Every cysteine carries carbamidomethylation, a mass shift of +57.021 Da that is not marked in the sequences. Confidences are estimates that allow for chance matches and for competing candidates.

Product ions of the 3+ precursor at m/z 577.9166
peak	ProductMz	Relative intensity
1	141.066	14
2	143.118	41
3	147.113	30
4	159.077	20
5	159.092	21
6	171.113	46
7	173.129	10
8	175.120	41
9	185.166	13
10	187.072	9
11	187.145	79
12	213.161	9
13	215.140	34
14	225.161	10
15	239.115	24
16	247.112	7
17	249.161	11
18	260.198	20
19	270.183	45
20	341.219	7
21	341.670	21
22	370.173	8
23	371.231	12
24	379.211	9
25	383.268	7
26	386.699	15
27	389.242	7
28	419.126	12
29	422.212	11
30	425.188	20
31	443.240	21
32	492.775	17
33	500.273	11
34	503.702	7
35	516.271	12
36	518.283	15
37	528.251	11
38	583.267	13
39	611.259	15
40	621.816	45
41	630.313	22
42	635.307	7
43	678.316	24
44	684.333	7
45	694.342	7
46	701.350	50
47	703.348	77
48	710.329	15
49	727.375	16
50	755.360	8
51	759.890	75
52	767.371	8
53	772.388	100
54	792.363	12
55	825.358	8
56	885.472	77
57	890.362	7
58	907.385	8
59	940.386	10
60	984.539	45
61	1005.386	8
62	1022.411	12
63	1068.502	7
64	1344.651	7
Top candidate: GETHWVDDNCEEIK
Certainty: 0.99
Close rivals: none close
Modified residues: only the fixed ones
Chemical formula: C72H106N20O28S
Calculated monoisotopic mass: 1730.7206 Da
Precursor mass error: +4.2 ppm
Matched intensity: 20%
Bond coverage: 10 of 13
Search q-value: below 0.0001
From protein: Autotaxin (ENPP2, A0A6J2B3C0)
Species: Zalophus californianus
Precursor neutral mass: 1730.728 Da
Labelled peaks:
| m/z | ion |
|---|---|
| 147.113 | y1 |
| 159.077 | a2 |
| 159.092 | W immonium |
| 187.072 | b2 |
| 260.198 | y2 |
| 371.231 | y3-H2O |
| 389.242 | y3 |
| 500.273 | y4-H2O |
| 518.283 | y4 |
| 583.267 | a5 |
| 611.259 | b5 |
| 678.316 | y5 |
| 710.329 | b6 |
| 792.363 | y6 |
| 825.358 | b7 |
| 890.362 | y7-NH3 |
| 907.385 | y7 |
| 940.386 | b8 |
| 1005.386 | y8-NH3 |
| 1022.411 | y8 |
Looks chimeric with: AVVLAANHFGR (2+), giving b2 171.113, y1 175.120, b3 270.183, y3 379.211, b4 383.268, y4 516.271, y5 630.313, y6 701.350, y7 772.388, y8 885.472, y9 984.539

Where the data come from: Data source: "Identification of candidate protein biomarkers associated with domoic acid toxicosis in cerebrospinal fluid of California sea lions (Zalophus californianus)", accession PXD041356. Sample origin: Zalophus californianus. Recorded for this sample: material: cerebrospinal fluid; setting: stranded animals in rehabilitation, collected post-mortem. Proteins were proteolysed with trypsin. Recorded on Orbitrap Fusion Lumos.